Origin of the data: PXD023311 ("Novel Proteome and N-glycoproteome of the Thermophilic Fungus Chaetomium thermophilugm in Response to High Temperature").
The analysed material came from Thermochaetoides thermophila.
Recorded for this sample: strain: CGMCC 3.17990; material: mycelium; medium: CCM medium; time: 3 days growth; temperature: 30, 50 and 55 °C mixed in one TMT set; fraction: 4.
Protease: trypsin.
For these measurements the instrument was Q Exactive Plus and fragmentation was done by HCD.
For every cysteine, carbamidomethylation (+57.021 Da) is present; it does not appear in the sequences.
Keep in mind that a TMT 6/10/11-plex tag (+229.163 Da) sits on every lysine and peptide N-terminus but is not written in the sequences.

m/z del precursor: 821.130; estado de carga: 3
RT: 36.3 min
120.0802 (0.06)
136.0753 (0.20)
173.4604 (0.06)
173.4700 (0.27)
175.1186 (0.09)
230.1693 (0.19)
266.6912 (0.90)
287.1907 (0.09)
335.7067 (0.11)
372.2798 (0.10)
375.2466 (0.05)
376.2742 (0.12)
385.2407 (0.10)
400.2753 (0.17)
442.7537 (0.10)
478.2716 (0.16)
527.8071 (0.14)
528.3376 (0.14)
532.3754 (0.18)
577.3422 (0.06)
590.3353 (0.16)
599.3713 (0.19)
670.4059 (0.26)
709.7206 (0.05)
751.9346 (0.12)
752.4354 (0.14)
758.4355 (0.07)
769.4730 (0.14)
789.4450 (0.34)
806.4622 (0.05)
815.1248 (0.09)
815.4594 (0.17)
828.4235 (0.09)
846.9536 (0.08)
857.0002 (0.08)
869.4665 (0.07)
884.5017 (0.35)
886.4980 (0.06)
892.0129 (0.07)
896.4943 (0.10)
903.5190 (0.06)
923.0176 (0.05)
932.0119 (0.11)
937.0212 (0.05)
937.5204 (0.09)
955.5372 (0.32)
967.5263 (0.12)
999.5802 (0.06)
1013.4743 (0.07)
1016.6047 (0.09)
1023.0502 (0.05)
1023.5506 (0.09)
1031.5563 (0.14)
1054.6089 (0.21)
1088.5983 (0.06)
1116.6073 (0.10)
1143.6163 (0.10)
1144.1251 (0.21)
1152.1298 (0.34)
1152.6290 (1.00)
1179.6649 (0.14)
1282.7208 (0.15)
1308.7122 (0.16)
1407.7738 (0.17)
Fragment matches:
175.1186 y1 +R
532.3754 y2 +K
266.6912 y2^2
903.5190 y5 +QQN(deam)
1016.6047 y6 +L
1179.6649 y7 +Y
590.3353 y7^2
1308.7122 y8 +E
1407.7738 y9 +V
789.4450 y11^2 +AV
846.9536 y12^2 +D
896.4943 y13^2 +V
932.0119 y14^2 +A
967.5263 y15^2 +A
1031.5563 y16^2 +Q
287.1907 b1 +G
400.2753 b2 +I
528.3376 b3 +Q
599.3713 b4 +A
670.4059 b5 +A
769.4730 b6 +V
884.5017 b7 +D
955.5372 b8 +A
1054.6089 b9 +V
1282.7208 b11 +VE
1144.1251 b17^2
758.4355 y4-NH3
886.4980 y5-NH3
999.5802 y6-NH3
1023.0502 y16-NH3^2
937.5204 b8-H2O
372.2798 a2
815.1248 p-H2O^3
815.4594 p-NH3^3
136.0753 imm Y
230.1693 whole tag
1023.5506 y16-NH3^2 iso1
Candidates, best first:
#1 GIQAAVDAVVEYLQQN(deam)KR [0.95]
Modifications: deamidation on N16 | Share of listed intensity explained: 63% | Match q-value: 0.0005 | Protein: Mitochondrial heat shock protein 60-like protein (CTHT_0006080, G0RYB3) | Taxon: Chaetomium thermophilum | Neutral mass: 2460.368 Da